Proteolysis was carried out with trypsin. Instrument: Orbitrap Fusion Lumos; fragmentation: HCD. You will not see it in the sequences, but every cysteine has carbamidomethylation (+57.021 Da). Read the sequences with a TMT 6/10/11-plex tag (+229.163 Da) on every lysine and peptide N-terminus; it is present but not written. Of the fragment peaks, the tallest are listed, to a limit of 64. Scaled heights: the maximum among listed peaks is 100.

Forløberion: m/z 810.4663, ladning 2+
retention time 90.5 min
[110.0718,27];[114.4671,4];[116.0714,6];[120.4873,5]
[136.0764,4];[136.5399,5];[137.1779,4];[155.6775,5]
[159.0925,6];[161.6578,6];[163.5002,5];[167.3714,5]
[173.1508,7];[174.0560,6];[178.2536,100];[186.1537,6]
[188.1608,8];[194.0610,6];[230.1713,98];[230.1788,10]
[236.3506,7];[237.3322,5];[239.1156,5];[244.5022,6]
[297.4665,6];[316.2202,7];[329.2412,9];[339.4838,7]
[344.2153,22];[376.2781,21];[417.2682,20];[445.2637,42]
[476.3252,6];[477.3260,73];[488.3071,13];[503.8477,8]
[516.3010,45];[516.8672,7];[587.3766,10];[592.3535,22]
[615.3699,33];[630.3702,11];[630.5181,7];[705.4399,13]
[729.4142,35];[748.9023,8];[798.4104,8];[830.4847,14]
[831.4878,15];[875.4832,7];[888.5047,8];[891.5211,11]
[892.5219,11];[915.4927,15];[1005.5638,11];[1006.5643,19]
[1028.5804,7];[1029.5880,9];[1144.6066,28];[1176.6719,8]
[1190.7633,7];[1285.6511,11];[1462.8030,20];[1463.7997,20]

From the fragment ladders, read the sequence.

The precursor m/z of 810.4663 at charge 2+ translates to a neutral mass of 1618.918 Da.

Start at 19.018 (water plus a proton) and follow the y series from the C-terminus:
y1 376.2781: +357.2603 = K(+229.16)
y2 477.3260: +101.0479 = T
y3 592.3535: +115.0275 = D
y4 705.4399: +113.0864 = L/I
y5 891.5211: +186.0812 = W
y6 1005.5638: +114.0427 = N
From the final y ion to the full peptide (MH+): 614.36 = residues not identified by this step

In the b series, reading runs from the N-terminus and begins at a proton (1.007):
b1 344.2153: +343.2080 = N with the terminal +229.16
b2 445.2637: +101.0484 = T
b3 516.3010: +71.0373 = A
b4 615.3699: +99.0689 = V
b5 729.4142: +114.0443 = N
b6 915.4927: +186.0785 = W
b7 1028.5804: +113.0877 = L/I
Gap from the last b ion to MH+ - H2O: 573.33 = residues not identified by this step

We match the spectrum to NTAVNWLDTK, calculated mass 1618.908 Da. The ladders do not distinguish L from I.

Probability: 0.99
Explained peaks:
- 376.2781: y1+
- 477.3260: y2+
- 592.3535: y3+
- 705.4399: y4+
- 891.5211: y5+
- 1005.5638: y6+
- 344.2153: b1+
- 445.2637: b2+
- 516.3010: b3+
- 615.3699: b4+
- 729.4142: b5+
- 915.4927: b6+
- 1028.5804: b7+
- 316.2202: a1+
- 417.2682: a2+
- 488.3071: a3+
- 587.3766: a4+
- 159.0925: immonium W
- 230.1713: intact tag
- 892.5219: y5+ M+1
- 1029.5880: b7+ M+1